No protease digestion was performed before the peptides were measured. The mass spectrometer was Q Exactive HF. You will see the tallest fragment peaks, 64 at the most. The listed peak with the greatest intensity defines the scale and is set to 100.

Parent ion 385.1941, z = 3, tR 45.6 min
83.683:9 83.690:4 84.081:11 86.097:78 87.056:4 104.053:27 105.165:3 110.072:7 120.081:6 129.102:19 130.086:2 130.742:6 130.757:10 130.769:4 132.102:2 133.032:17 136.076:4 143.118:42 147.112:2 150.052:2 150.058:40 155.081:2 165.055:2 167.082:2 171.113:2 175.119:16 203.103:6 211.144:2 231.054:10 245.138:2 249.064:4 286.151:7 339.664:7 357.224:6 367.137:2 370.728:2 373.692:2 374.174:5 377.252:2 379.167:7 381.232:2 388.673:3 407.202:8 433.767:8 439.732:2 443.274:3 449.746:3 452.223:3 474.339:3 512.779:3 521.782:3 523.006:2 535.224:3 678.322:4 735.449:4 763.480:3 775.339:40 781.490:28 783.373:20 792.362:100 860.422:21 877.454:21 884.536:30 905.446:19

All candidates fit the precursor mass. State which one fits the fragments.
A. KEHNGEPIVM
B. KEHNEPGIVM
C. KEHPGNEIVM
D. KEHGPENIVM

Answer: D
Matched b and y fragment ions: 3 for A, 3 for B, 3 for C and 6 for D.

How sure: 99%
Annotated peaks:
150.058  y_1 +M
452.223  b_4
678.322  b_6 +PE
339.664  b_6^2+
792.362  b_7 +N
905.446  b_8 +I
775.339  b_7-17
877.454  a_8
155.081  internal-GP
84.081  immonium K-17
86.097  immonium L/I
87.056  immonium N
104.053  immonium M
110.072  immonium H